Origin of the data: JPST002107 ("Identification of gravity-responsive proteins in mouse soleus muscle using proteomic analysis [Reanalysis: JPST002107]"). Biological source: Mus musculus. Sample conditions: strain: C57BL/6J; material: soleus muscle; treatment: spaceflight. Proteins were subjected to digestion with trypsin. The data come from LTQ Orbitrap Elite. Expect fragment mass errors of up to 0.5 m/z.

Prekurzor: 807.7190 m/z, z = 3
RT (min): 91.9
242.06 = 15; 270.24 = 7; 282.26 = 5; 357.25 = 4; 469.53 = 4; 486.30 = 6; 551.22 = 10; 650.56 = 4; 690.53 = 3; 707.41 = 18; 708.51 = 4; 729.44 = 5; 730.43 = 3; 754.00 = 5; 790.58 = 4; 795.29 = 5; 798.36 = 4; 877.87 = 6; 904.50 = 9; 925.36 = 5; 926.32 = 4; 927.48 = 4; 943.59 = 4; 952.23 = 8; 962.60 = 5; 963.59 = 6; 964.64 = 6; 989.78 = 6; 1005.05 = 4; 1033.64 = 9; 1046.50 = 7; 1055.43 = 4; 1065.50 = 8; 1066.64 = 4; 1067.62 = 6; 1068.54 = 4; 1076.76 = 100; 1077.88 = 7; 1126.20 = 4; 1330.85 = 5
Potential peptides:
#1 [Carbamidomethyl]-LVSSENFDDYMKEVGVGFATR: 0.35
Ion assignments: 242.06: a2, 270.24: b2, 357.25: b3, 551.22: y5, 650.56: y6, 707.41: y7, 708.51: y7 M+1, 964.64: b17++, 989.78: y17++, 1067.62: y19-H2O++, 1076.76: y19++, 1126.20: y20++